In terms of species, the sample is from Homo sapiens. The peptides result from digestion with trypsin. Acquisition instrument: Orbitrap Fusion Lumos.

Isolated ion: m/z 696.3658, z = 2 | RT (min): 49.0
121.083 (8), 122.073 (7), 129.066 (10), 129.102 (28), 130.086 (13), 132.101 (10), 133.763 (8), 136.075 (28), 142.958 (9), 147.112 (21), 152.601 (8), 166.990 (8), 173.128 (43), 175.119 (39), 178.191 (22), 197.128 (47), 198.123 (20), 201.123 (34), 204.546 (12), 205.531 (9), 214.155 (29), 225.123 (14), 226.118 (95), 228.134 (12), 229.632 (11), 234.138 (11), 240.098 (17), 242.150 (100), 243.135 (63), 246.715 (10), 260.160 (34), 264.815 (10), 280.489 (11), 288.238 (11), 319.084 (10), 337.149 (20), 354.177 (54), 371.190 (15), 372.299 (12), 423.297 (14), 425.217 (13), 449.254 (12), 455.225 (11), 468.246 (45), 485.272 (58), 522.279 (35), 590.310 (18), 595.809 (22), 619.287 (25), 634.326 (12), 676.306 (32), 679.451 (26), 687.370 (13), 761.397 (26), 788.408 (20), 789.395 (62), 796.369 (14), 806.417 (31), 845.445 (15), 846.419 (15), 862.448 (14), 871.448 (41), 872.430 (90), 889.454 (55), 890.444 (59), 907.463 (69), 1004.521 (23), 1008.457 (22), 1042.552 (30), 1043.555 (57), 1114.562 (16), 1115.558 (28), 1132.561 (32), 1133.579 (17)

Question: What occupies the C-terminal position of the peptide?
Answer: Leucine or isoleucine (L/I).

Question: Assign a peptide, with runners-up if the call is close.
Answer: QLEQHGLTPQQI
Assignment confidence: 99%

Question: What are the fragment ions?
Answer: 132.101 [y1]; 198.123 [internal-PQ-CO]; 214.155 [a2]; 225.123 [b2-NH3]; 226.118 [internal-PQ]; 242.150 [b2]; 243.135 [y2-NH3]; 260.160 [y2]; 354.177 [internal-PQQ]; 371.190 [b3]; 455.225 [internal-TPQQ]; 468.246 [y4-NH3]; 485.272 [y4]; 619.287 [b5-NH3]; 676.306 [b6-NH3]; 687.370 [p-H2O^2]; 788.408 [b7-H2O]; 789.395 [b7-NH3]; 806.417 [b7]; 889.454 [b8-H2O]; 890.444 [b8-NH3]; 907.463 [b8]; 1004.521 [b9]; 1114.562 [b10-H2O]; 1115.558 [b10-NH3]; 1132.561 [b10]

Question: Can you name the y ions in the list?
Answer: y1, y2 and y4.

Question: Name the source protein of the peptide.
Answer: Lon protease homolog 2, peroxisomal (LONP2, Q86WA8), residues 530 to 541.